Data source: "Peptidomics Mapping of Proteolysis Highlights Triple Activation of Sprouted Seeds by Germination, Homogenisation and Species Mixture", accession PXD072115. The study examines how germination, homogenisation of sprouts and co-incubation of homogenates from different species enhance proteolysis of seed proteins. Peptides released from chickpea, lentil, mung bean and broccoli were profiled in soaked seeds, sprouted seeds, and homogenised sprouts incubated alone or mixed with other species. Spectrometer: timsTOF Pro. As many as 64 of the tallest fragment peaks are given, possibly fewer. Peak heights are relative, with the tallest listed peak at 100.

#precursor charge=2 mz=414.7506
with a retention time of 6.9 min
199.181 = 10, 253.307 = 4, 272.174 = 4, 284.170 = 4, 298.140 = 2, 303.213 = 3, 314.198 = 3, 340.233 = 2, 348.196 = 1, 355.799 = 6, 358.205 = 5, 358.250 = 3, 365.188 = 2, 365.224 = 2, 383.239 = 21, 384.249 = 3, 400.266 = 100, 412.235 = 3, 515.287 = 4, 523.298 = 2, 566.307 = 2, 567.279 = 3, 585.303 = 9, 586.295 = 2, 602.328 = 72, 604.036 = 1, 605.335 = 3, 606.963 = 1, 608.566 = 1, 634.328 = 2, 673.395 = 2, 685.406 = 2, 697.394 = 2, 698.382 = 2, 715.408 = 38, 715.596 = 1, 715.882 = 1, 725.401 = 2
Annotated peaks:
a2: 199.18
y2: 303.21
y6(2+): 358.21
y3-NH3: 383.24
y3: 400.27
y4: 515.29
y5-NH3: 585.30
y5: 602.33
y6-H2O: 697.39
y6-NH3: 698.38
y6: 715.41
Peptide: IISDPKR, probability 99%
Molecular formula: C36H65N11O11; Precursor mass error: +0.2 ppm; Share of listed intensity explained: 80%